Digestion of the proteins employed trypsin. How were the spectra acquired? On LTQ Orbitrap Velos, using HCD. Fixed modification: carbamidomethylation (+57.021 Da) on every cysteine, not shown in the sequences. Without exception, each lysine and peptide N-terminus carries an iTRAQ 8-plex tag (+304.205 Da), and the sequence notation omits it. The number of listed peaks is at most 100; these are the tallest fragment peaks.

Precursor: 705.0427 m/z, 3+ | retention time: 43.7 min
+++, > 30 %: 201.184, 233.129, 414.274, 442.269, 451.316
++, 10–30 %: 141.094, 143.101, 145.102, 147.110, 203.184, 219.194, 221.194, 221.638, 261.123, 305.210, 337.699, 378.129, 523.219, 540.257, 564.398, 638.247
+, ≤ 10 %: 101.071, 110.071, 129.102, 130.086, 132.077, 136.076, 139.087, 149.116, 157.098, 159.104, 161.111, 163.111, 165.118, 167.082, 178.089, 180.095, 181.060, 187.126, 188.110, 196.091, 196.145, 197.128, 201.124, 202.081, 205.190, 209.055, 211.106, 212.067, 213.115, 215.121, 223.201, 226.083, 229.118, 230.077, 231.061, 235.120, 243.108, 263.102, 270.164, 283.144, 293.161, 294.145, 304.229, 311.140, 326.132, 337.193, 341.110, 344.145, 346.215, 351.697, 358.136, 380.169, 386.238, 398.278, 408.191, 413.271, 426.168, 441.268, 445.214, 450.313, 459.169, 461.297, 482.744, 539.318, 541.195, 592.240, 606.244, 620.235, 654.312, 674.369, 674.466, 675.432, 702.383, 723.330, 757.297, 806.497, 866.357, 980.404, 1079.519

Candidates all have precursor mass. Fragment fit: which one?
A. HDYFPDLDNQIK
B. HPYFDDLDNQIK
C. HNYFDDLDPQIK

HPYFDDLDNQIK, choice B. b and y ions matched to peaks: 9 for A, 13 for B and 4 for C.

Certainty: 99%
Peak assignments:
- b1, 442.27
- a1, 414.27
- y1, 451.32
- cleaved tag, 305.21
- int(PYFDD), 638.25
- y2, 564.40
- int(PYFD), 523.22
- int(FDD), 378.13
- b6^2, 540.26
- b1^2, 221.64
- b3^2, 351.70
- imm Y, 136.08
- b2^2, 270.16
- imm H, 110.07
- int(PYF), 408.19
- imm Q, 101.07
- b5^2, 482.74
- int(YFDD), 541.20
- y3-NH3, 675.43
- int(YFD), 426.17
- b3, 702.38
- int(DDL), 344.15
- b6, 1079.52
- y4, 806.50
- b8^2, 654.31
- b2, 539.32
- int(DNQ), 358.14
- int(DDLD), 459.17